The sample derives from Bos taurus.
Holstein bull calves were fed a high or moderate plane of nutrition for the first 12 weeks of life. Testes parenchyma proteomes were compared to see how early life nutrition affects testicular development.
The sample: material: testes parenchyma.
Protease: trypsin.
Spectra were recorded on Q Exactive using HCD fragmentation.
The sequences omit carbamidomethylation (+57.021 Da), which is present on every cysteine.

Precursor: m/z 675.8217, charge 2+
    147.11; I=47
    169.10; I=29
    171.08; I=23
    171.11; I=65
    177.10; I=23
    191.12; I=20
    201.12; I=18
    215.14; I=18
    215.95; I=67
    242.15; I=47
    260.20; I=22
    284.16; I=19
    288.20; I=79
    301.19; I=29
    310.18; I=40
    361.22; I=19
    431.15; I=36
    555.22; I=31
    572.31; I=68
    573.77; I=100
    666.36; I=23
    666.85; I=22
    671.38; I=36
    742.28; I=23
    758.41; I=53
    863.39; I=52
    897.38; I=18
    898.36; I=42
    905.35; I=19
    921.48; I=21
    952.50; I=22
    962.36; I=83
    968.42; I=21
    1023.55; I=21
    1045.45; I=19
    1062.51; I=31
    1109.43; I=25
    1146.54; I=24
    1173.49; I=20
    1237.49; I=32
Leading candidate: APTLASLENCM[Oxidation]K (0.90)
Modified residues: oxidation on M11
Elemental formula: C55H95N15O20S2
Precursor error: -2.3 ppm
Intensity explained: 12%
Backbone bonds with an ion: 4 of 11
Protein's organism: Bos taurus
Order not fixed by the main ion series: A1-P2, T3-L4, S6-M11
Fragment assignments:
y1 147.11
y7 897.38
y8 968.42
b2 169.10
a3 242.15